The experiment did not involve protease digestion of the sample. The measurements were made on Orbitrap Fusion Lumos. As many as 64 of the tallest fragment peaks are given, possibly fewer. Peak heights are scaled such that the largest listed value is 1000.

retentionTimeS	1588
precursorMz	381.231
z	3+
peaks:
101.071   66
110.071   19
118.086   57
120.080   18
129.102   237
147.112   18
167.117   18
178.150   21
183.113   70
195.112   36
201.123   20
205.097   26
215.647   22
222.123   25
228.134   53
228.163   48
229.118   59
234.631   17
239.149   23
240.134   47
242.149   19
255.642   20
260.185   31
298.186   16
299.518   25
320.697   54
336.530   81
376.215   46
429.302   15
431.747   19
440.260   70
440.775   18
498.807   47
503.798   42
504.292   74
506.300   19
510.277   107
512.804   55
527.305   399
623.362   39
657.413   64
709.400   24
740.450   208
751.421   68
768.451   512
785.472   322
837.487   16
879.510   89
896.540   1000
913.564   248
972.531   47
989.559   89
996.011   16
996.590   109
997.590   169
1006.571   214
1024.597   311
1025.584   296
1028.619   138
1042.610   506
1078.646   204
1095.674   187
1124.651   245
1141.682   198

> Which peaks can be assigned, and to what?
118.09 (y1); 527.31 (b4); 320.70 (b5^2); 768.45 (b6); 896.54 (b7); 1024.60 (b8); 512.80 (b8^2); 228.13 (y2-H2O); 229.12 (y2-NH3); 239.15 (b2-NH3); 120.08 (b2-NH3^2); 510.28 (b4-NH3); 255.64 (b4-NH3^2); 623.36 (b5-NH3); 751.42 (b6-NH3); 376.22 (b6-NH3^2); 879.51 (b7-NH3); 440.26 (b7-NH3^2); 503.80 (b8-H2O^2); 504.29 (b8-NH3^2); 740.45 (a6); 1141.68 (precursor); 242.15 (int(IQ)); 101.07 (imm. Q)

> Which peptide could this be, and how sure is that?
- RVRDIQKQV	high

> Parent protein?
Delta(24)-sterol reductase (DHCR24, Q15392), residues 70 to 78.